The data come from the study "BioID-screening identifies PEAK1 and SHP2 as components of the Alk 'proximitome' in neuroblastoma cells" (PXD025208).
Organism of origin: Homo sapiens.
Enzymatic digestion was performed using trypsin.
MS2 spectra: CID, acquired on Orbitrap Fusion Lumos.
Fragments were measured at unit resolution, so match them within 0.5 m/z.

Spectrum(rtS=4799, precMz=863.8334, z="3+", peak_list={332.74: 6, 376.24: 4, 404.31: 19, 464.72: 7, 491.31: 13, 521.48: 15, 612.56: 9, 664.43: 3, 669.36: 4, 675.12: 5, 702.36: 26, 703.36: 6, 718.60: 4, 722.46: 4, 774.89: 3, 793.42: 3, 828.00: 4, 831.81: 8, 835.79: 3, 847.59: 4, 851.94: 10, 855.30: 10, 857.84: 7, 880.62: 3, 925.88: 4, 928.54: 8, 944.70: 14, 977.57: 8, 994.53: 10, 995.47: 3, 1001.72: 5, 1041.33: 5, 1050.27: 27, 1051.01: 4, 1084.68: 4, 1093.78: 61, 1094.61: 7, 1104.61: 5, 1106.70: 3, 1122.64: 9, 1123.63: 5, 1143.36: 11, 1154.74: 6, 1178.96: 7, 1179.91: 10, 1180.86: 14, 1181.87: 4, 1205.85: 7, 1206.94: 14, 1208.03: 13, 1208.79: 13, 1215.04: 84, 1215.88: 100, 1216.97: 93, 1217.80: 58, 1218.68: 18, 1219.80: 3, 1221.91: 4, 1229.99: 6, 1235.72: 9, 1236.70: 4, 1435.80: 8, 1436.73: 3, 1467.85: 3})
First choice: (tmtpro)-VSPNPELLSLLQNSEGK(tmtpro)R 0.99
Elemental formula: C101[13C]14H195N27[15N]4O35
Precursor mass error: +0.0 ppm
Matched intensity: 39%
Protein match: Synaptopodin-2 (SYNPO2, Q9UMS6)
Precursor neutral mass: 2588.478 Da
Order not shown by the fragments: P5-E6, G16-R18
Peak identities: 664.43: y3; 332.74: y3++; 793.42: y4; 880.62: y5; 994.53: y6; 1122.64: y7; 1235.72: y8; 675.12: y9++; 1435.80: y10; 718.60: y10++; 774.89: y11++; 831.81: y12++; 944.70: y14++; 1001.72: y15++; 1050.27: y16++; 1093.78: y17++; 404.31: b1; 491.31: b2; 702.36: b4; 928.54: b6; 521.48: b7++; 1154.74: b8; 1467.85: b11; 855.30: b13++; 977.57: y6-NH3; 1104.61: y7-H2O; 1084.68: y17-H2O++; 612.56: b9-H2O++; 376.24: a1; 703.36: b4 isotope; 995.47: y6 isotope; 1123.63: y7 isotope; 1236.70: y8 isotope; 1436.73: y10 isotope